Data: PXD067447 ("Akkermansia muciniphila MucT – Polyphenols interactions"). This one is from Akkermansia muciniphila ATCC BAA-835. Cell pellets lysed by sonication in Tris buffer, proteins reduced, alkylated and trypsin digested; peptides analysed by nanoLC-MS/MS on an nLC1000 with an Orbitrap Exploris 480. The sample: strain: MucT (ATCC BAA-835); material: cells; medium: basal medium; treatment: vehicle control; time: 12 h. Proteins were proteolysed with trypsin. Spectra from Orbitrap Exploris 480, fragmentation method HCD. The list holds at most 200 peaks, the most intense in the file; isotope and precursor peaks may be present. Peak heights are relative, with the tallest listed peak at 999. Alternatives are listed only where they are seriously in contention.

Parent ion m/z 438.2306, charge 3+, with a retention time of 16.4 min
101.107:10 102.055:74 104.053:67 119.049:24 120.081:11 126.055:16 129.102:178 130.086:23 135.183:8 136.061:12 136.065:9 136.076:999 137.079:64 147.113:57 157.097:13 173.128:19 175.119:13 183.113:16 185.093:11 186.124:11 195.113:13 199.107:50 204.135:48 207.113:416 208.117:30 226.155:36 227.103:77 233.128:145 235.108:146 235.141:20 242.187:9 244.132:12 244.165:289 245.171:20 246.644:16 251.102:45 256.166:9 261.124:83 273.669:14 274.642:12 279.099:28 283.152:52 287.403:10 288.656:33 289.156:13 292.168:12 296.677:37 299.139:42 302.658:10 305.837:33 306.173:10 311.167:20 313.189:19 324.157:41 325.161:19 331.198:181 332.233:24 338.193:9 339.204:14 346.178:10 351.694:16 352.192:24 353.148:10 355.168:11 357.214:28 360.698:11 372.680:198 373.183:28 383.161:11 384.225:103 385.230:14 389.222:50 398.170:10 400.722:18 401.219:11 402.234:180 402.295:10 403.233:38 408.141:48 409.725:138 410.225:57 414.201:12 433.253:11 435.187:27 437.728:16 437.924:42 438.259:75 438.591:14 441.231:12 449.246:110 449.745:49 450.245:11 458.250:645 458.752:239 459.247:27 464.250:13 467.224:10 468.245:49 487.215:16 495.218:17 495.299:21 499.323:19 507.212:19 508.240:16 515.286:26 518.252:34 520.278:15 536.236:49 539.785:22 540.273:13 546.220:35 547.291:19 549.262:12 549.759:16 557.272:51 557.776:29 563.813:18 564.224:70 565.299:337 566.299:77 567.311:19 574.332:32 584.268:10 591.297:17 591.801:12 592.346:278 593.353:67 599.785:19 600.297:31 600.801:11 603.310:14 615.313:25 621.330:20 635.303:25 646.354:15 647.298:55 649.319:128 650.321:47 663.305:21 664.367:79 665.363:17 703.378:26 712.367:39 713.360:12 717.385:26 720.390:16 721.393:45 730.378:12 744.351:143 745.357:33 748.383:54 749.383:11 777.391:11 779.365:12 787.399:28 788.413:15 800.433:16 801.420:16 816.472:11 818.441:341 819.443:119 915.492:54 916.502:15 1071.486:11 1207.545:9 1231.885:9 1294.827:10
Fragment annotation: 147.113: y(1) | 244.165: y(2) | 331.198: y(3) | 402.234: y(4) | 565.299: y(5) | 283.152: y(5)++ | 664.367: y(6) | 600.297: y(10)++ | 242.187: b(2) | 357.214: b(3) | 520.278: b(4) | 649.319: b(5) | 748.383: b(6) | 129.102: y(1)-H2O | 130.086: y(1)-NH3 | 226.155: y(2)-H2O | 313.189: y(3)-H2O | 157.097: y(3)-H2O++ | 384.225: y(4)-H2O | 547.291: y(5)-H2O | 274.642: y(5)-NH3++ | 646.354: y(6)-H2O | 591.297: y(10)-H2O++ | 339.204: b(3)-H2O | 730.378: b(6)-H2O | 720.390: a(6) | 408.141: internal DYE | 507.212: internal DYEV | 536.236: internal KDYE | 101.107: immonium K | 102.055: immonium E | 136.076: immonium Y | 137.079: immonium Y M+1 | 245.171: y(2) M+1 | 385.230: y(4)-H2O M+1 | 403.233: y(4) M+1 | 566.299: y(5) M+1 | 591.801: y(10)-H2O++ M+1 | 600.801: y(10)++ M+1 | 650.321: b(5) M+1 | 749.383: b(6) M+1
Peptide call: IKDYEVYASPK (firm, 99%)
Modifications: none | Molecular formula: C61H93N13O19 | Calculated mass: 1311.6711 Da | Precursor error: -0.8 ppm | Explained intensity: 38% | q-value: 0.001 | Protein: Beta-galactosidase (Amuc_1686, B2UM60) | Location: 764-774 | Species: Akkermansia muciniphila | Measured neutral mass: 1311.670 Da